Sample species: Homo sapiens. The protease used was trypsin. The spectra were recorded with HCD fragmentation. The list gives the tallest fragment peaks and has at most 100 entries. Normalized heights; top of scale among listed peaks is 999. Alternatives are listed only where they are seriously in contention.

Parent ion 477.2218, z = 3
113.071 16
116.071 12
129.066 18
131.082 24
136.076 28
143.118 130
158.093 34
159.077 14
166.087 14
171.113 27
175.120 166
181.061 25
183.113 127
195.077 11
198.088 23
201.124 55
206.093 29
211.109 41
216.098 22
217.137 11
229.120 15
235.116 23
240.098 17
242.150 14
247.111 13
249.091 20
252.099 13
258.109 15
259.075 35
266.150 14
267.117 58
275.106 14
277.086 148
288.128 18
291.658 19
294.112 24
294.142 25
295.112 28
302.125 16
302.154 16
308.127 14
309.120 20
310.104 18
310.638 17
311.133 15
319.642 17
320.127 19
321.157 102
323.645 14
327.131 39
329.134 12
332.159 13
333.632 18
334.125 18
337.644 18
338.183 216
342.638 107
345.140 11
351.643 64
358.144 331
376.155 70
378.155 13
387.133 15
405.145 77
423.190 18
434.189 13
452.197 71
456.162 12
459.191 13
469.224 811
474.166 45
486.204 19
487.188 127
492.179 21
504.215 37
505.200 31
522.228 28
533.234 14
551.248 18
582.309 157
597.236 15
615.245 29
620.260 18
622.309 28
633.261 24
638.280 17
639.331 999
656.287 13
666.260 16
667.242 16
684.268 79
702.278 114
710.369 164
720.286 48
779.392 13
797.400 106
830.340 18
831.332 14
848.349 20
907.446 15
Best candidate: EVM[Oxidation]EQSAGIMYR, 0.99
Mods: oxidation on M3 | Molecular formula: C59H96N16O21S2 | Monoisotopic mass: 1428.6377 Da | Explained intensity: 81% | Bonds covered: 10 of 11 | Source protein: Ly6/PLAUR domain-containing protein 1 (LYPD1, Q8N2G4) | Order not fixed by the main ion series: E1-V2
Peak identities: 129.07 internal AG, 131.08 internal SA-CO, 136.08 imm(Y), 143.12 internal GI-CO, 158.09 y1-NH3, 159.08 internal SA, 171.11 internal GI, 175.12 y1, 198.09 internal QS-H2O, 201.12 a2, 211.11 b2-H2O, 216.10 internal QS, 229.12 b2, 235.12 y3++, 240.10 internal EQ-H2O, 242.15 internal AGI, 247.11 internal VM[Oxidation], 249.09 internal M[Oxidation]E-CO, 258.11 internal EQ, 259.08 internal M[Oxidation]E-H2O, 267.12 internal MY-CO, 277.09 internal M[Oxidation]E, 291.66 y4++, 295.11 internal MY, 302.15 internal GIM, 321.16 y2-NH3, 327.13 internal EQS-H2O, 338.18 y2, 345.14 internal EQS, 358.14 b3-H2O, 376.16 b3, 387.13 internal M[Oxidation]EQ-H2O, 405.15 internal M[Oxidation]EQ, 452.20 y3-NH3, 469.22 y3, 487.19 b4-H2O, 492.18 internal M[Oxidation]EQS, 504.22 internal VM[Oxidation]EQ, 505.20 b4, 582.31 y4, 615.25 b5-H2O, 622.31 y5-NH3, 633.26 b5, 639.33 y5, 656.29 b6-CH4SO, 702.28 b6-H2O, 710.37 y6, 720.29 b6, 779.39 y7-H2O, 797.40 y7, 830.34 b8-H2O, 848.35 b8, 907.45 y8-H2O